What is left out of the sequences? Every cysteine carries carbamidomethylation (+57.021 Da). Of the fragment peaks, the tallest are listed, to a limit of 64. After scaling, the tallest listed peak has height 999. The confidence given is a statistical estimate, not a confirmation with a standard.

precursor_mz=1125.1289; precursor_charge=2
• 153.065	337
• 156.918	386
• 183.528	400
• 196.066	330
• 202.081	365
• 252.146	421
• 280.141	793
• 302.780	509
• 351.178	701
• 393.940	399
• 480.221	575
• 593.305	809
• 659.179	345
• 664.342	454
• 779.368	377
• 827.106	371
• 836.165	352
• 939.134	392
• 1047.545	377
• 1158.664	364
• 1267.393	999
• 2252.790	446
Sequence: [+43.0058]-VHAELADVLTEAVVDSILAIK - 0.40
Peak labels: a2 at 252.146; b2 at 280.141; b3 at 351.178; b4 at 480.221; b5 at 593.305; b6 at 664.342; b7 at 779.368

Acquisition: This sample is of Homo sapiens origin. The digest was prepared with trypsin. Instrument = Q Exactive HF; fragmentation = HCD.